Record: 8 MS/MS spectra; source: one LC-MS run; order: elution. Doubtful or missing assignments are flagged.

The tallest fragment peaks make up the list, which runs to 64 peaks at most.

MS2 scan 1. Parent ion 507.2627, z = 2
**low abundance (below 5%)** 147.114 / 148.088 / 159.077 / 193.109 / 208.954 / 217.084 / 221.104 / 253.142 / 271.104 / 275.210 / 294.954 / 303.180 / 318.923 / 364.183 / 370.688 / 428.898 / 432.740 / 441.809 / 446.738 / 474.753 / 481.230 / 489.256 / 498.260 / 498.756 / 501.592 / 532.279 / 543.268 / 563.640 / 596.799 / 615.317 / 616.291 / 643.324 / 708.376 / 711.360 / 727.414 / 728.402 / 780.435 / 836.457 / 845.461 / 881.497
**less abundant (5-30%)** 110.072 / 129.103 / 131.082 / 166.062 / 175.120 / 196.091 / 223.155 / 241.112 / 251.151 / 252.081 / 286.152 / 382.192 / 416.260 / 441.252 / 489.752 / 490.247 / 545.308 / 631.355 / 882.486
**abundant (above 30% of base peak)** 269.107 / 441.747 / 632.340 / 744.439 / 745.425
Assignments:
175.120	y1
303.180	y2
416.260	y3
545.308	y4
632.340	y5
745.425	y6
882.486	y7
441.747	y7²⁺
269.107	b2
382.192	b3
711.360	b6
286.152	y2-NH3
615.317	y5-NH3
727.414	y6-H2O
728.402	y6-NH3
432.740	y7-H2O²⁺
364.183	b3-H2O
241.112	a2
498.260	precursor-H2O²⁺
498.756	precursor-NH3²⁺
217.084	int. SQ(deam)
223.155	int. HL-CO
251.151	int. HL
110.072	H immonium
Rank 1: MHLSQ(deam)IQR
Match probability: 99%

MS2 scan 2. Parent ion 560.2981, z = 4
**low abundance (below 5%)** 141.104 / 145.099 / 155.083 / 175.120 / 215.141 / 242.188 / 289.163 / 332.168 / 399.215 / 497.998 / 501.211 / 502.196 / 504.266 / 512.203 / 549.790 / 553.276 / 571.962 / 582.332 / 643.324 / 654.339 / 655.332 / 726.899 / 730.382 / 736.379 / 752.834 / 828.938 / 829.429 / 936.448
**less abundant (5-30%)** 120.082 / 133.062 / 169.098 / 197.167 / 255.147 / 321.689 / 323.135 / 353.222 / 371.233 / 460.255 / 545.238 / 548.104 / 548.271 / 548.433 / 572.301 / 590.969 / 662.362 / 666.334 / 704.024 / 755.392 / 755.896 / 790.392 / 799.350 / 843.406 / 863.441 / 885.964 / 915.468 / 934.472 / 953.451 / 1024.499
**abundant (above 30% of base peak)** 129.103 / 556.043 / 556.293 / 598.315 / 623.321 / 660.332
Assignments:
175.120	y1
460.255	y4
843.406	y9
549.790	y11²⁺
598.315	y12²⁺
399.215	y12³⁺
662.362	y13²⁺
755.392	y15²⁺
828.938	y16²⁺
571.962	y17³⁺
885.964	y18²⁺
590.969	y18³⁺
934.472	y19²⁺
623.321	y19³⁺
666.334	y20³⁺
704.024	y21³⁺
242.188	b2
371.233	b3
582.332	b6
915.468	b9
255.147	y2-NH3
353.222	b3-H2O
556.043	precursor-NH3⁴⁺
155.083	int. PG
545.238	int. PGGFGE
120.082	F immonium
556.293	precursor-NH3⁴⁺ iso1
755.896	y15²⁺ iso1
Rank 1: KLEPGGFGEKPVRPGGGDTSPR
Match probability: 99%

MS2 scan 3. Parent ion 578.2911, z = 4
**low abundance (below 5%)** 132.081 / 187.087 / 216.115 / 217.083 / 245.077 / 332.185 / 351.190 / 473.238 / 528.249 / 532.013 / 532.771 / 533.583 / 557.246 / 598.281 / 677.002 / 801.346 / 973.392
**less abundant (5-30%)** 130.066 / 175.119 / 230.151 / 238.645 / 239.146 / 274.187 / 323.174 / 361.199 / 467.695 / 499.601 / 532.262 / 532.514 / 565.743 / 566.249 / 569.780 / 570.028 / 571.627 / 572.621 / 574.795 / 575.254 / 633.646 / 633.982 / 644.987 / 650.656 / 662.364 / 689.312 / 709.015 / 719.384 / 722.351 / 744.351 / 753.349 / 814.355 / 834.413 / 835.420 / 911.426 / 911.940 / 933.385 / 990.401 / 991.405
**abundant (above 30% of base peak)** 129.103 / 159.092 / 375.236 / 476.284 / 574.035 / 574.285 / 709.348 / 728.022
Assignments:
175.119	y1
361.199	y2
499.601	y11³⁺
571.627	y13³⁺
633.646	y15³⁺
709.015	y17³⁺
532.013	y17⁴⁺
728.022	y18³⁺
598.281	b6
814.355	b8
650.656	b17³⁺
574.035	precursor-NH3⁴⁺
159.092	W immonium
574.285	precursor-NH3⁴⁺ iso1
633.982	y15³⁺ iso1
709.348	y17³⁺ iso1
Rank 1: KGPEADSEWRRGPPEKEWR
Match probability: 90%

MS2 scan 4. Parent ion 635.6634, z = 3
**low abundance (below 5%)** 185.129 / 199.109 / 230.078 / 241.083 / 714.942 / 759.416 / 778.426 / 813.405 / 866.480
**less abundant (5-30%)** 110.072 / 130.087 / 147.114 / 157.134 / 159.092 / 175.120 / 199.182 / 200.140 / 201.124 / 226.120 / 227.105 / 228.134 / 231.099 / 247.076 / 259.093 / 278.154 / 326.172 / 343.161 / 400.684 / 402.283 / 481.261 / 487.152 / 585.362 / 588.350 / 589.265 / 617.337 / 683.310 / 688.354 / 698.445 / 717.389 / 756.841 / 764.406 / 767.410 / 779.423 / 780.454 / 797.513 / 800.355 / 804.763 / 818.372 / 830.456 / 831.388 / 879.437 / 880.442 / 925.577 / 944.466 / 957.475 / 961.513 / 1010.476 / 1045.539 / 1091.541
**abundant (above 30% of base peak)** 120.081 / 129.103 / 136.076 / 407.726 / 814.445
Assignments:
175.120	y1
402.283	y3
588.350	y5
717.389	y6
814.445	y7
407.726	y7²⁺
961.513	y8
481.261	y8²⁺
688.354	y11²⁺
830.456	y14²⁺
831.388	b7
944.466	b8
1091.541	b9
199.109	int. PE-CO
227.105	int. PE
120.081	F immonium
159.092	W immonium
Rank 1: MNGKVWDLFPEADKVR
Match probability: 99%

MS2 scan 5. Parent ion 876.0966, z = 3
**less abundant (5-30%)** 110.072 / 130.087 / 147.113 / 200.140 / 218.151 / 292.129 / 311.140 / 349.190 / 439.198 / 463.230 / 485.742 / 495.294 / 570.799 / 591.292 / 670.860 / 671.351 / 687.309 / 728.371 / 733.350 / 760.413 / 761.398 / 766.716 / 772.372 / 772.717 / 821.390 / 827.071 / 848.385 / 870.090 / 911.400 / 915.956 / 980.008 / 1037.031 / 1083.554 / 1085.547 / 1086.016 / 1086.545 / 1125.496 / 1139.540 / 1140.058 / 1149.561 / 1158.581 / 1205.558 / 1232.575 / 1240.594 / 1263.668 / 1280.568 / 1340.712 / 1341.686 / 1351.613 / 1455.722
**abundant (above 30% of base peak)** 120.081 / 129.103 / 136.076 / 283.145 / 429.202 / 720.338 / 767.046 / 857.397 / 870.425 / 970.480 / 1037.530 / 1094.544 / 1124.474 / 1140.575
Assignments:
147.113	y1
218.151	y2
349.190	y3
463.230	y4
591.292	y5
720.338	y6
857.397	y7
429.202	y7²⁺
970.480	y8
485.742	y8²⁺
1083.554	y9
1140.575	y10
570.799	y10²⁺
1340.712	y12
670.860	y12²⁺
1455.722	y13
728.371	y13²⁺
915.956	y16²⁺
980.008	y17²⁺
1037.031	y18²⁺
1094.544	y19²⁺
1158.581	y20²⁺
772.717	y20³⁺
827.071	y21³⁺
311.140	b2
439.198	b3
911.400	b7
687.309	b11²⁺
772.372	b13²⁺
1139.540	b19²⁺
1240.594	b21²⁺
129.103	y1-H2O
130.087	y1-NH3
200.140	y2-H2O
1085.547	y19-H2O²⁺
1086.016	y19-NH3²⁺
1149.561	y20-H2O²⁺
283.145	a2
870.090	precursor-H2O³⁺
870.425	precursor-NH3³⁺
292.129	int. YQ
110.072	H immonium
120.081	F immonium
136.076	Y immonium
1037.530	y18²⁺ iso1
Rank 1: FYQN(deam)NKDFIDSLGLLHEQNMAK
Match probability: 60%
Other possibilities: FYQNN(deam)KDFIDSLGLLHEQNMAK (prob. 40%)

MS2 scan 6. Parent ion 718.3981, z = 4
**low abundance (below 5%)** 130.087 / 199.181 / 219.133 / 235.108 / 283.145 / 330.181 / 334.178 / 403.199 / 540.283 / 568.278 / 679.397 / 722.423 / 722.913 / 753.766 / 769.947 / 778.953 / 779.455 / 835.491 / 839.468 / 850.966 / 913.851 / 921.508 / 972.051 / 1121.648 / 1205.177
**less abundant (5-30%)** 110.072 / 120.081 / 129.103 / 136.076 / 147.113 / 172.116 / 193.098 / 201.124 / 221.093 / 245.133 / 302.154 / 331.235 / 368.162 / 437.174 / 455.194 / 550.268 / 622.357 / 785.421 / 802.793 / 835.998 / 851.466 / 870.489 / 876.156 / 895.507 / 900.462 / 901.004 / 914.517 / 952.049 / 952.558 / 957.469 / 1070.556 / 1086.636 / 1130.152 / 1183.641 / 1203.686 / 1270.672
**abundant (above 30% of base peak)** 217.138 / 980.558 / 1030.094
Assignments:
147.113	y1
331.235	y3
622.357	y5
785.421	y6
957.469	y8
1070.556	y9
1183.641	y10
1270.672	y11
895.507	y15²⁺
952.049	y16²⁺
980.558	y17²⁺
1030.094	y18²⁺
1086.636	y19²⁺
1130.152	y20²⁺
753.766	y20³⁺
1203.686	y21²⁺
802.793	y21³⁺
876.156	y23³⁺
913.851	y24³⁺
245.133	b2
302.154	b3
129.103	y1-H2O
130.087	y1-NH3
972.051	y17-NH3²⁺
217.138	a2
193.098	int. GY-CO
201.124	int. SL
221.093	int. GY
235.108	int. FS
334.178	int. LGY
368.162	int. GYF
455.194	int. YYQ
110.072	H immonium
120.081	F immonium
136.076	Y immonium
952.558	y16²⁺ iso1
Rank 1: MLGYFSLVGLLRLHSLLGDYYQAIK
Match probability: 99%

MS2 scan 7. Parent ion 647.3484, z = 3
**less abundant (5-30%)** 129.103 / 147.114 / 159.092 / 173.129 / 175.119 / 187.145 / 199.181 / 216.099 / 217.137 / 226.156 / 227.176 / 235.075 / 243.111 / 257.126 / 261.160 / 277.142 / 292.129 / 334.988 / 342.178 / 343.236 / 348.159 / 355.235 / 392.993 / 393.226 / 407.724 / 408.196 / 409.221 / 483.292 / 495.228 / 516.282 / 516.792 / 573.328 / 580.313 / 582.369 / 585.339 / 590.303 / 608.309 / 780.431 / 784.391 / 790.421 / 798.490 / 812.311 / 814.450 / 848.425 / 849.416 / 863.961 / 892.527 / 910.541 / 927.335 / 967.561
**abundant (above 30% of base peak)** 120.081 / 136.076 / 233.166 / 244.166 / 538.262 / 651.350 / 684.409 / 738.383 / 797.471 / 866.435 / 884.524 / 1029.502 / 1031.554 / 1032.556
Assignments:
175.119	y1
409.221	y3
538.262	y4
651.350	y5
738.383	y6
866.435	y7
1029.502	y8
227.176	b2
355.235	b3
483.292	b4
582.369	b5
910.541	b8
848.425	y7-H2O
849.416	y7-NH3
784.391	y13-NH3²⁺
780.431	b7-NH3
892.527	b8-H2O
199.181	a2
216.099	int. SQ
257.126	int. QQ
292.129	int. YQ
120.081	F immonium
136.076	Y immonium
Rank 1: LLQQVSQIYQSIEFSR with an M+1 precursor
Match probability: 90%
Probably co-isolated: FLM(ox)SLVNQVPK (2+), giving y1 147.114, y2 244.166, b2 261.160, y3 343.236, b3 408.196, b4 495.228, y5 585.339, b5 608.309, y6 684.409, y8 884.524, y9 1031.554

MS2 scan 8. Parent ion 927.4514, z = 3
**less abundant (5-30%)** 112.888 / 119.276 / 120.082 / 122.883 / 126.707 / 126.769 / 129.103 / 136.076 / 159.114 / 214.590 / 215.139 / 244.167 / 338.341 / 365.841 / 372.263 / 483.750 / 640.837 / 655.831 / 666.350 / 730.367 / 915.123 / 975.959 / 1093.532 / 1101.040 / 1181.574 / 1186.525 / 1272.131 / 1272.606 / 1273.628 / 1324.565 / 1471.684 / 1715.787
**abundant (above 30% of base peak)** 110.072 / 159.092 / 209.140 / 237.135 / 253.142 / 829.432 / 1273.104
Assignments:
666.350	y6
1093.532	y9
1471.684	y12
1101.040	y18²⁺
1272.131	y21²⁺
237.135	b2
829.432	b7
483.750	b8²⁺
975.959	b16²⁺
253.142	y4-NH3²⁺
209.140	a2
110.072	H immonium
120.082	F immonium
136.076	Y immonium
159.092	W immonium
Rank 1: HVNIDHLHVGWYQSTYYGSFVTR with an M+1 precursor
Match probability: 90%

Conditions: This one is from Homo sapiens. The protease used was trypsin. Fragmentation: HCD.